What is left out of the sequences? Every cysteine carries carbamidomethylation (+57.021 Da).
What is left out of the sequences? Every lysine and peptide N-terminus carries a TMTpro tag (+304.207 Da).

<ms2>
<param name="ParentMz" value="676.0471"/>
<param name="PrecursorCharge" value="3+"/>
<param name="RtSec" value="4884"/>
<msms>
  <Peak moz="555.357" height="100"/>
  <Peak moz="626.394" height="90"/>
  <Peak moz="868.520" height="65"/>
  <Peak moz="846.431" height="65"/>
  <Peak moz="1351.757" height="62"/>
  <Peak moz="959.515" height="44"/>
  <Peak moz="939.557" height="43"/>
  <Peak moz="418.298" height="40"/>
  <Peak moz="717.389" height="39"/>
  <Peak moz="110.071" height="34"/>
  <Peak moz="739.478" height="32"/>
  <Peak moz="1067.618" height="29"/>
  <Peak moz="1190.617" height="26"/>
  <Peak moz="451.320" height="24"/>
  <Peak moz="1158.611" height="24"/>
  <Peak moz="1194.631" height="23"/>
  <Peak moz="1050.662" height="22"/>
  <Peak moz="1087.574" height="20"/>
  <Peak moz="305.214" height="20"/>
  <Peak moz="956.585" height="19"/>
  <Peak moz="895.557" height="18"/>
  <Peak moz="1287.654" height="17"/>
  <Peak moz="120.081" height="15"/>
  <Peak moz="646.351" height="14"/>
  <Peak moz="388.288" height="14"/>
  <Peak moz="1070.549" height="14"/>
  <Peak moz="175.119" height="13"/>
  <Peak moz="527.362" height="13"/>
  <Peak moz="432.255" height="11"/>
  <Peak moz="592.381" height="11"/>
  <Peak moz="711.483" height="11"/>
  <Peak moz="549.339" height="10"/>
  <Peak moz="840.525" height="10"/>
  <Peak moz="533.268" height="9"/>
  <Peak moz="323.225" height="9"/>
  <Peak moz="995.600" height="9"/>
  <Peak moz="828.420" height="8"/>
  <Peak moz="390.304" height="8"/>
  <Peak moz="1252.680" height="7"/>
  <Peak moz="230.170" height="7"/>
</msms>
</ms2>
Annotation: [(110.071, "immonium H"), (175.119, "y1"), (305.214, "cleaved tag"), (390.304, "a1"), (418.298, "b1"), (527.362, "a2"), (533.268, "y4"), (555.357, "b2"), (626.394, "b3"), (646.351, "y5"), (711.483, "a4"), (717.389, "y6"), (739.478, "b4"), (828.420, "y7-H2O"), (840.525, "a5"), (846.431, "y7"), (868.520, "b5"), (939.557, "b6"), (959.515, "y8"), (1067.618, "b7"), (1070.549, "y9-NH3"), (1087.574, "y9"), (1158.611, "y10"), (1287.654, "y11")]
Call: IHALEAQIEALEQTR
Match confidence: firm
Molecular formula: C82[13C]7H149N23[15N]2O28
Precursor error: +0.8 ppm
Protein's organism: Rattus norvegicus
Precursor neutral mass: 2025.119 Da
Stretches of unproven order: E12-T14

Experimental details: Sample source (organism): Rattus norvegicus. Conditions of this sample: material: hippocampus; time: aged (70 weeks old at start); tmt mix: ethanol gavage and water gavage rats; fraction: 23. Proteins were subjected to digestion with trypsin. Instrument: Q Exactive HF.